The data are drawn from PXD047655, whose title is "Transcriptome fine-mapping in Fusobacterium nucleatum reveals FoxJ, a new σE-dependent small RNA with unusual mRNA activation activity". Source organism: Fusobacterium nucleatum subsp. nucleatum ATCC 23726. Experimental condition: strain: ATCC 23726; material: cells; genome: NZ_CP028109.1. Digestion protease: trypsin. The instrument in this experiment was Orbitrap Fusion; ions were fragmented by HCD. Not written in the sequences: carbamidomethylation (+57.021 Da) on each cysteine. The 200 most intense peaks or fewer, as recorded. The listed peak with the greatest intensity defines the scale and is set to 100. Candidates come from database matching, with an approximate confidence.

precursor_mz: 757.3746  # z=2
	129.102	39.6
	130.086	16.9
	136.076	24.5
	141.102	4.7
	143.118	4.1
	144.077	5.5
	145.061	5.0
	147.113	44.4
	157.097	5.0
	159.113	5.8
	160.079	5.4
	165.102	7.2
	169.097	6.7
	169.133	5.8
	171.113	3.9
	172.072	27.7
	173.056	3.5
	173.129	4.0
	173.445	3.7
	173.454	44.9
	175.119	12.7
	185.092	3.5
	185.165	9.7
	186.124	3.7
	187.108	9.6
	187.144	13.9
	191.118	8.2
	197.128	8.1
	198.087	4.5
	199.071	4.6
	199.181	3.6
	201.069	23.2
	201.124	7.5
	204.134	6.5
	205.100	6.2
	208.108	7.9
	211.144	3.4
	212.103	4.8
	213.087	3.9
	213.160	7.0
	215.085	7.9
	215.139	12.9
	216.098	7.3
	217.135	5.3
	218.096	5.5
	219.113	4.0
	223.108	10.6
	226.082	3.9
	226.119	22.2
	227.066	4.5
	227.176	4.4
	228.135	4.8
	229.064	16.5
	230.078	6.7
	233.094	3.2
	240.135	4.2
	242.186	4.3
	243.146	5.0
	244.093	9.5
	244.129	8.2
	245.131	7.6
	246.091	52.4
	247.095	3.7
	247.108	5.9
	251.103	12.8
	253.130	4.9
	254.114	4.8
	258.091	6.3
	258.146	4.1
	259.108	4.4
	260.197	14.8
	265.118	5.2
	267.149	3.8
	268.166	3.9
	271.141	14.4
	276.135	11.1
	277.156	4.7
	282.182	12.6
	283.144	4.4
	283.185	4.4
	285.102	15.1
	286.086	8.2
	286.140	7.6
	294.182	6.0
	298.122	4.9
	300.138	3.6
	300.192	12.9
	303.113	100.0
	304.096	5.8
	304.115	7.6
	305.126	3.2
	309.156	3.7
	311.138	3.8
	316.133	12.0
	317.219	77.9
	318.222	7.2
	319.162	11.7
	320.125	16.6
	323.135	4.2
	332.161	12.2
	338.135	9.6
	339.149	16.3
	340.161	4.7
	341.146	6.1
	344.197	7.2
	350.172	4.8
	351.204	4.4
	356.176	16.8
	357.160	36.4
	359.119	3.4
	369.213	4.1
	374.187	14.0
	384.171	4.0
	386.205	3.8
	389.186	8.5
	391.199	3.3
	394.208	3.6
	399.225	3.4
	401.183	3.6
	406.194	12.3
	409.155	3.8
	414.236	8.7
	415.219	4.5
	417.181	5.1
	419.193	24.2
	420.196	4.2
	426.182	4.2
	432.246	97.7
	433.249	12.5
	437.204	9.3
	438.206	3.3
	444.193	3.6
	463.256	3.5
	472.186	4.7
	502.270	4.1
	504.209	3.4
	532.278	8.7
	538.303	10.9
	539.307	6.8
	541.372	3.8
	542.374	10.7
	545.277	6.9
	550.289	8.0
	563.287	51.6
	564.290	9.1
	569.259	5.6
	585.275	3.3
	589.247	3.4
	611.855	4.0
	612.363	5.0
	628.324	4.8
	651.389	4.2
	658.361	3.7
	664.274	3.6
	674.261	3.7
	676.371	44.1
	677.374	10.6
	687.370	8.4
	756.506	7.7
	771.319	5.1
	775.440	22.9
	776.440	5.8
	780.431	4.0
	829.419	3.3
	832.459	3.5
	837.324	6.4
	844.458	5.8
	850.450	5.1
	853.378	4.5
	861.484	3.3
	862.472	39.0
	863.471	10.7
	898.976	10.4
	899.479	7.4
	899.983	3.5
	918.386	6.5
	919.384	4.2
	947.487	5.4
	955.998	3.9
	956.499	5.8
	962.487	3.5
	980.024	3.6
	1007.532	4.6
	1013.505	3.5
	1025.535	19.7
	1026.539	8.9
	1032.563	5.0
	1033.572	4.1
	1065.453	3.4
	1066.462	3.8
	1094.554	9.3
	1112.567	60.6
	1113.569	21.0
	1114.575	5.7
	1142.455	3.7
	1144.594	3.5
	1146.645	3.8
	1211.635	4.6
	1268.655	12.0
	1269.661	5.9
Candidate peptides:
1. MNGVSYSVLMN[Deamidated]GLK: secure, 99%
Elemental formula: C65H108N16O21S2
Monoisotopic mass: 1512.7316 Da
Share of listed intensity explained: 59%
Bonds covered: 12 of 13
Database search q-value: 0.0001
Protein: Large ribosomal subunit protein bL20 (rplT, Q8RGH2)
Taxon: Fusobacterium nucleatum
Neutral mass: 1512.735 Da
Residues whose order the peaks leave open: M1-N2
Peak assignments: [(129.102, "y1-H2O"), (130.086, "y1-NH3"), (136.076, "imm. Y"), (143.118, "internal GL-CO"), (144.077, "internal NG-CO"), (145.061, "internal N[Deamidated]G-CO"), (147.113, "y1"), (157.097, "internal GV"), (159.113, "internal VS-CO"), (169.097, "internal VS-H2O"), (171.113, "internal GL"), (172.072, "internal NG"), (173.056, "internal N[Deamidated]G"), (185.165, "internal VL-CO"), (187.108, "internal VS"), (213.160, "internal VL"), (217.135, "internal LM-CO"), (218.096, "a2"), (223.108, "internal SY-CO"), (226.119, "internal GVS-H2O"), (229.064, "b2-NH3"), (233.094, "internal SY-H2O"), (242.186, "y2-H2O"), (244.129, "internal GVS"), (245.131, "internal LM"), (246.091, "b2"), (247.095, "b2 iso1"), (251.103, "internal SY"), (260.197, "y2"), (271.141, "internal NGV"), (285.102, "b3-H2O"), (286.086, "b3-NH3"), (286.140, "internal N[Deamidated]GL"), (300.192, "y3-NH3"), (303.113, "b3"), (304.096, "internal MN[Deamidated]G"), (304.115, "b3 iso1"), (317.219, "y3"), (318.222, "y3 iso1"), (320.125, "internal SYS-H2O"), (332.161, "internal VSY-H2O"), (338.135, "internal SYS"), (350.172, "internal VSY"), (384.171, "b4-H2O"), (414.236, "y4-H2O"), (415.219, "y4-NH3"), (417.181, "internal LMN[Deamidated]G"), (432.246, "y4"), (433.249, "y4 iso1"), (437.204, "internal VSYS"), (438.206, "internal VSYS iso1"), (463.256, "internal YSVL"), (472.186, "b5-NH3"), (563.287, "y5"), (564.290, "y5 iso1"), (676.371, "y6"), (677.374, "y6 iso1"), (775.440, "y7"), (776.440, "y7 iso1"), (844.458, "y8-H2O"), (862.472, "y8"), (863.471, "y8 iso1"), (1007.532, "y9-H2O"), (1025.535, "y9"), (1026.539, "y9 iso1"), (1094.554, "y10-H2O"), (1112.567, "y10"), (1113.569, "y10 iso1"), (1114.575, "y10 iso2"), (1211.635, "y11"), (1268.655, "y12"), (1269.661, "y12 iso1")]